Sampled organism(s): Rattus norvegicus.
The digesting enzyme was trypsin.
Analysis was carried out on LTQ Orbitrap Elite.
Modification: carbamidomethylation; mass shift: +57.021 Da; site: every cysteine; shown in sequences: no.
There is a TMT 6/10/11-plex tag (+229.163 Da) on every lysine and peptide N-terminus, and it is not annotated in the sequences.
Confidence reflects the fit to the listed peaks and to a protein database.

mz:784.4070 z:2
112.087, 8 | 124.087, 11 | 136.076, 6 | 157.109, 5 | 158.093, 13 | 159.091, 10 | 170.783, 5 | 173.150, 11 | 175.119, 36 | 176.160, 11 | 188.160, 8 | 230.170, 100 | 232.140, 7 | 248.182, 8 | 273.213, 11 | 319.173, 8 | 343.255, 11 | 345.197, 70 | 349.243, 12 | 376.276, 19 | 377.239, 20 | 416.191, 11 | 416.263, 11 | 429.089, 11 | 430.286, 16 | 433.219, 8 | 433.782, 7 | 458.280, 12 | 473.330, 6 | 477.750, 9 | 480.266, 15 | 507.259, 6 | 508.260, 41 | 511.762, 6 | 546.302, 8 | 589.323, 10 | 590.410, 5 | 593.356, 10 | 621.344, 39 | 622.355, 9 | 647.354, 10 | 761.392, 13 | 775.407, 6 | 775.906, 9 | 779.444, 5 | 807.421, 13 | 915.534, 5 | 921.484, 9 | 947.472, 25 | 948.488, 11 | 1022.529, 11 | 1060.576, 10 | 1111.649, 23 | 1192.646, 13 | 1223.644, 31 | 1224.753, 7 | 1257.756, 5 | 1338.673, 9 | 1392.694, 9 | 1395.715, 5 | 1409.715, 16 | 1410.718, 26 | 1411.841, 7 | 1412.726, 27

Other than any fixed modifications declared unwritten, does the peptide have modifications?
No reportable modification.

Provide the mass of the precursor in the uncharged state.
1566.799 Da, the result of (m/z minus 1.00728) times 2.

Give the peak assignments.
175.119: y(1) +R, 232.140: y(2) +G, 319.173: y(3) +S, 433.219: y(4) +N, 546.302: y(5) +L, 647.354: y(6) +T, 761.392: y(7) +N, 947.472: y(8) +W, 345.197: b(1) +D, 508.260: b(2) +Y, 621.344: b(3) +I, 807.421: b(4) +W, 157.109: y(1)-18, 158.093: y(1)-17, 416.191: y(4)-17, 480.266: a(2), 593.356: a(3), 775.407: precursor-18^2, 112.087: Imm-R-17, 136.076: Imm-Y, 159.091: Imm-W, 230.170: intact tag, 775.906: precursor-18^2+i

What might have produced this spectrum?
DYIWNTLNSGR
P(correct): 0.99

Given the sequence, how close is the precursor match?
Error +0.1 ppm vs. calculated m/z 784.4069.